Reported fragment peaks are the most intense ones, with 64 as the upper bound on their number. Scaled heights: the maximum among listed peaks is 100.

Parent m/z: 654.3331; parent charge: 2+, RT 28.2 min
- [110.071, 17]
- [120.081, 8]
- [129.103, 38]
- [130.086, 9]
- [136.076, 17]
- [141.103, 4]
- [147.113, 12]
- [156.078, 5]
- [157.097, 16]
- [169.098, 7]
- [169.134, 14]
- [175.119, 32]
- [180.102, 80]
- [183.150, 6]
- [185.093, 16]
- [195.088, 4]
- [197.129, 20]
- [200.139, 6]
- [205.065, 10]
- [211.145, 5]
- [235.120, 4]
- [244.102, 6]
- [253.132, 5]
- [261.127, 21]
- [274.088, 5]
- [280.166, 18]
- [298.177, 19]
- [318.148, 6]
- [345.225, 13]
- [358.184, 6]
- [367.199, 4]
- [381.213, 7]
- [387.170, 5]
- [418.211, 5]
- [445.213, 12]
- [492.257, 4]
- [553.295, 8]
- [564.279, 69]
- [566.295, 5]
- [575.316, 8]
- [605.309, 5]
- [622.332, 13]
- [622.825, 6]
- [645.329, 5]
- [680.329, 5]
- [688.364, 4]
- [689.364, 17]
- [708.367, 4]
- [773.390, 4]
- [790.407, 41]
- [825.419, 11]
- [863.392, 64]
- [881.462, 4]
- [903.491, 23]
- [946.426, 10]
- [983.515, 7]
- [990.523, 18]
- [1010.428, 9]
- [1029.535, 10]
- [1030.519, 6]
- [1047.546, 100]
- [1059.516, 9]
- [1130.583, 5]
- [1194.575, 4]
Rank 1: LM(ox)GSLTNTEGLR
How sure: 0.99
Mods: oxidation on M2 | Formula: C53H94N16O20S | Calculated mass: 1306.6551 Da | Share of listed intensity explained: 38% | Bonds covered: 9 of 11 | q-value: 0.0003 | Order taken from the database: T8-E9, G10-L11
Marked peaks:
  175.119 y1+
  197.129 b2-CH4SO+
  261.127 b2+
  318.148 b3+
  345.225 y3+
  387.170 b4-H2O+
  575.316 y5+
  622.332 prec-CH4SO++
  645.329 prec-H2O++
  689.364 y6+
  790.407 y7+
  903.491 y8+
  946.426 b9-NH3+
  990.523 y9+
  1029.535 y10-H2O+
  1030.519 y10-NH3+
  1047.546 y10+
  1130.583 y11-CH4SO+
  1194.575 y11+
Likely co-fragmented peptide: SPLM(ox)PSDPYER (2+, m/z 654.30): b2+ 185.093, b3+ 298.177, b4+ 445.213, y4+ 564.279, y7+ 863.392, y8+ 1010.428

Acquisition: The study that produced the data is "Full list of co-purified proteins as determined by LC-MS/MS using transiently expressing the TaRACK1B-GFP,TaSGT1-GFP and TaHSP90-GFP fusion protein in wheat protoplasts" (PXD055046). organism=Triticum aestivum. Protoplasts harvested 16 h after transfection, lysed, immunoprecipitated on beads, glycine elution; SDS lysis, overnight trypsin digestion, C18 desalting; nanoLC (Easy nLC) Q Exactive LC-MS/MS, data-dependent acquisition. Sample details: material: protoplasts; genotype: transient expression of TaSGT1-GFP; treatment: bait TaSGT1-GFP; time: 16 h after transfection; extract: immunoprecipitation eluate. The proteins underwent trypsin digestion. Fragmentation by HCD.